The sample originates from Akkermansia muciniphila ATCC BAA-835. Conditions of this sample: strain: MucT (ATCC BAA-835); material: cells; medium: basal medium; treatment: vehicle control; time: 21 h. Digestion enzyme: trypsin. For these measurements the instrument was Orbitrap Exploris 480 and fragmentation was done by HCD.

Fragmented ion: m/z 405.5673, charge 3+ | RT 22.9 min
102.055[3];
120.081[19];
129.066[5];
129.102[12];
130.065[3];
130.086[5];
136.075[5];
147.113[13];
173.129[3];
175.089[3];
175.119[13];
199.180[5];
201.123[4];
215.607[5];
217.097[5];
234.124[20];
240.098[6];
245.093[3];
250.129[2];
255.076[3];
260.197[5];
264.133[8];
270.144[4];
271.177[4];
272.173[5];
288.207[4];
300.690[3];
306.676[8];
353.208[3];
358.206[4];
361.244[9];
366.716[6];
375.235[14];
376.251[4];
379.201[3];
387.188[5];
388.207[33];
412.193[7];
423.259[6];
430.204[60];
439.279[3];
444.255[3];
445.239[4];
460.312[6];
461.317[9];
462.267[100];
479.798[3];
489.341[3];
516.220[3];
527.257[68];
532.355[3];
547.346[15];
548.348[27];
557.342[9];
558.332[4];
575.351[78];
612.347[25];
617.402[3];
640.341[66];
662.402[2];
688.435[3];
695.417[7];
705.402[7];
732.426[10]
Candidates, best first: {"TRGDPLLSSLR": 0.99}
Modified residues: none
Precursor error: +1.8 ppm
Share of listed intensity explained: 61%
Bond coverage: 7 of 10
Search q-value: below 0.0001
Protein's organism: Akkermansia muciniphila
Measured neutral mass: 1213.680 Da
Residues the ladder does not order: T1-D4
Peaks accounted for:
175.12	y1
288.21	y2
375.24	y3
462.27	y4
575.35	y5
688.44	y6
430.20	b4
215.61	b4^2
527.26	b5
264.13	b5^2
640.34	b6
271.18	y2-NH3
358.21	y3-NH3
444.26	y4-H2O
445.24	y4-NH3
557.34	y5-H2O
412.19	b4-H2O
612.35	a6
173.13	int(LS-CO)
201.12	int(LS)